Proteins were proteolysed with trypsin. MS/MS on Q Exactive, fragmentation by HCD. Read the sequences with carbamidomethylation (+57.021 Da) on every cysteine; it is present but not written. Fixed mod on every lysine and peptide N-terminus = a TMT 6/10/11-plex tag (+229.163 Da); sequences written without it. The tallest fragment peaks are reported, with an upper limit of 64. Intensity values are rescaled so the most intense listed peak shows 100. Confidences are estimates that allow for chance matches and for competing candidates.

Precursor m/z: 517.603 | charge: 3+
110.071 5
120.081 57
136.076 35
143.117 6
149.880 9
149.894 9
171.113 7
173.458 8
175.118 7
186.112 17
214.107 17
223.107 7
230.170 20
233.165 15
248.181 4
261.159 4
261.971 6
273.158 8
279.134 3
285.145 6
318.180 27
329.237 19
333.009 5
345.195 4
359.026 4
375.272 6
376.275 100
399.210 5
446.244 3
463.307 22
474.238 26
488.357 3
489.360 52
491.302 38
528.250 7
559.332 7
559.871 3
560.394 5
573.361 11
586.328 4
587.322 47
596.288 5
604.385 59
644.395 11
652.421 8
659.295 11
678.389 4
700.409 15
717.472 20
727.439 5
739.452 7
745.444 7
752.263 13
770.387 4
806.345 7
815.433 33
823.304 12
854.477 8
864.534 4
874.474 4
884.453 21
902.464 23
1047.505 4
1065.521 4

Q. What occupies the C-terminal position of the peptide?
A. Arginine, R.

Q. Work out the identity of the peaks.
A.
y1 +R: 175.118
y3 +HS: 399.210
y4 +E: 528.250
y5 +M: 659.295
b1 +V: 329.237
b3 +PF: 573.361
b4 +A: 644.395
b5 +T: 745.444
b5-18: 727.439
immonium H: 110.071
immonium F: 120.081
tag ion: 230.170

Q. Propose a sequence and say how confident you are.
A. VPFATFMEHSR, almost certain

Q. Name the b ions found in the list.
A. b1, b3, b4 and b5.

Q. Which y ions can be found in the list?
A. y1, y3, y4 and y5.

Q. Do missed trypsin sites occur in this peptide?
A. No missed cleavages.

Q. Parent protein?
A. 3-ketoacyl-CoA synthase 6 (CUT1, Q9XF43), residues 105 to 115; number of other genes with the same peptide: 2.